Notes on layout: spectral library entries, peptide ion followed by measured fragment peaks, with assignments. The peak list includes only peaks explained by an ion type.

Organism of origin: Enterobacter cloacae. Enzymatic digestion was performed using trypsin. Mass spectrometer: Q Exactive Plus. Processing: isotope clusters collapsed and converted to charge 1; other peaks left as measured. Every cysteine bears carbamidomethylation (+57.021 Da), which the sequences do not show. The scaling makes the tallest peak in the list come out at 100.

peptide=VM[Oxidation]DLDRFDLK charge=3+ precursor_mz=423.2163
[
120.0813=100 imm F
129.1027=36 y1-H2O
260.1976=23 y2
147.1131=20 y1
130.0868=12 y1-NH3
1104.5735=11 y9-CH4SO
944.4474=9 b8-CH4SO
1021.5339=8 y8
906.5057=5 y7
112.0873=4 imm R-NH3
584.7880=4 y9(2+)
183.1134=4 b2-CH4SO
]
Probability: 0.99